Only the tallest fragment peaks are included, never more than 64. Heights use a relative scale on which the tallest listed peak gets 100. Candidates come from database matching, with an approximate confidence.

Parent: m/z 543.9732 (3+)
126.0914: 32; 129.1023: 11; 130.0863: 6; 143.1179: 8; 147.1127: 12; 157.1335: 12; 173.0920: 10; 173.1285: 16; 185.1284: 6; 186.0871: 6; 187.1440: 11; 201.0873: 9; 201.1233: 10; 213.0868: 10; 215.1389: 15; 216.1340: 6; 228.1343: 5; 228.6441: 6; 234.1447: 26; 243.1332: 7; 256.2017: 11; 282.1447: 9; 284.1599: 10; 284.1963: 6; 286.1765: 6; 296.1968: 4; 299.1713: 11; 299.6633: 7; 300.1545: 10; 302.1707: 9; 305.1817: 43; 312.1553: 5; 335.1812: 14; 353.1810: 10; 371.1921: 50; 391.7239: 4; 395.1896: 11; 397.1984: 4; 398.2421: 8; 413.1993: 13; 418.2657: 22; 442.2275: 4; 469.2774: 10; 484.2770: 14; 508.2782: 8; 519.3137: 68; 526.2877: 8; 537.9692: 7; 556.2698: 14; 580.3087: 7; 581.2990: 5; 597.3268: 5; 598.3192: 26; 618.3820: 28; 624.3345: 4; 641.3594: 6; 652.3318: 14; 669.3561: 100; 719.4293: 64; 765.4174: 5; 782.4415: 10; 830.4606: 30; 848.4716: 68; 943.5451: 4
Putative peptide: AEK(ac)INALETVTIASK (0.80); or (ac)-AEKINALETVTIASK (0.05)
Too few site-determining ions to place the modification firmly.
Measured neutral mass: 1628.898 Da
Interpreted peaks for the leading candidate: imm K(ac)-NH3 = 126.09; y1-H2O = 129.10; y1-NH3 = 130.09; imm K(ac) = 143.12; y1 = 147.11; internal AL-CO = 157.13; a2 = 173.09; internal AL = 185.13; internal NA = 186.09; internal TI-CO = 187.14; b2 = 201.09; y4-NH3²⁺ = 201.12; internal TI = 215.14; y2-H2O = 216.13; internal IN = 228.13; y2 = 234.14; internal LE = 243.13; internal K(ac)I-CO = 256.20; internal EK(ac)-H2O = 282.14; internal TVT-H2O = 284.16; internal K(ac)I = 284.20; internal TIA = 286.18; internal INA = 299.17; b5²⁺ = 299.66; internal EK(ac) = 300.15; internal TVT = 302.17; y3 = 305.18; b6²⁺ = 335.18; b3-H2O = 353.18; b3 = 371.19; b7²⁺ = 391.72; internal K(ac)IN = 398.24; y4 = 418.27; internal K(ac)INA = 469.28; b4 = 484.28; y5 = 519.31; parent-H2O³⁺ = 537.97; b5-H2O = 580.31; b5 = 598.32; y6 = 618.38; a6 = 641.36; b6-NH3 = 652.33; b6 = 669.36; y7 = 719.43; b7-NH3 = 765.42; b7 = 782.44; y8-H2O = 830.46; y8 = 848.47; y9-H2O = 943.55

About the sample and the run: The digesting enzyme was trypsin. Peptides were fragmented with HCD.